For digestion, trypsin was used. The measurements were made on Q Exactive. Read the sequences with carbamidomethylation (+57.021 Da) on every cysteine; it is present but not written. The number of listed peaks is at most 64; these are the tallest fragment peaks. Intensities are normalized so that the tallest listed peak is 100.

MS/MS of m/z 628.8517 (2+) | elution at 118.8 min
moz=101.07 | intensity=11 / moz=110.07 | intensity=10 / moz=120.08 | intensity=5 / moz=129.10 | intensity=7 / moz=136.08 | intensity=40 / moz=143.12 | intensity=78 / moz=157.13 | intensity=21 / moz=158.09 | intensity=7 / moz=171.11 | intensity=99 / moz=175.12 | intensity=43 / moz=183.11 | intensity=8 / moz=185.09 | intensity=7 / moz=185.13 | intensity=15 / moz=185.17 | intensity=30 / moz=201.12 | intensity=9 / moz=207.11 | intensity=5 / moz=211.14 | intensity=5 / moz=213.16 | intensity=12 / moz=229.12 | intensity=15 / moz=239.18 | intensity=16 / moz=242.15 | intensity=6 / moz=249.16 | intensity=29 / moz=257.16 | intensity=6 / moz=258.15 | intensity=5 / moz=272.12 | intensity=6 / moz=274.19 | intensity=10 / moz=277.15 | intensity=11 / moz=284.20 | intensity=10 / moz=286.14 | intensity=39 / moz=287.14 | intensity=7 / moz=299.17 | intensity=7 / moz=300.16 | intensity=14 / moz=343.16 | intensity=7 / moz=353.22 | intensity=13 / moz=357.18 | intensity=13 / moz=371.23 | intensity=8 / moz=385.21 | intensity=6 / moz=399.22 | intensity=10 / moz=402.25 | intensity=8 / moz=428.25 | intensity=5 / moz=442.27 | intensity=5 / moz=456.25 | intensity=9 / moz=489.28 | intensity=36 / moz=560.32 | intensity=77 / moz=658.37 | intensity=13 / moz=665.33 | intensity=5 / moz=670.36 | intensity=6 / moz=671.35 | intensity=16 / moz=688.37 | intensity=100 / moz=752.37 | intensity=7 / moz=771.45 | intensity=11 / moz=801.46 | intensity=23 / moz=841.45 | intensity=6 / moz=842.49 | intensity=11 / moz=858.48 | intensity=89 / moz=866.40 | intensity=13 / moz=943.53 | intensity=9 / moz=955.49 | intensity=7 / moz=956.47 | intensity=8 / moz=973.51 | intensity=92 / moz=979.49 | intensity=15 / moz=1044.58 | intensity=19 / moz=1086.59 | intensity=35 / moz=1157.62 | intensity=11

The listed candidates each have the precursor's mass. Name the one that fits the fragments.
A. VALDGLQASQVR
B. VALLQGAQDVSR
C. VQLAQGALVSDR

Final answer: A, VALDGLQASQVR. Number of matched b and y ions: 15 for A, 6 for B and 2 for C.

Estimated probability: 0.99
Assignments:
688.37  y6
171.11  b2
973.51  y9
858.48  y8
143.12  a2
560.32  y5
175.12  y1
286.14  internal-LDG
489.28  y4
1086.59  y10
801.46  y7
157.13  internal-AL-CO
671.35  y6-NH3
229.12  internal-LD
185.13  internal-AL
300.16  internal-ALD
357.18  internal-ALDG
1157.62  y11
101.07  immonium Q
274.19  y2
284.20  b3
399.22  b4
456.25  b5
201.12  internal-LD-CO
402.25  y3
371.23  a4
956.47  y9-NH3
158.09  y1-NH3
287.14  internal-QAS
299.17  internal-GLQ
955.49  y9-H2O
242.15  internal-LQ
257.16  y2-NH3
841.45  y8-NH3
670.36  y6-H2O
428.25  a5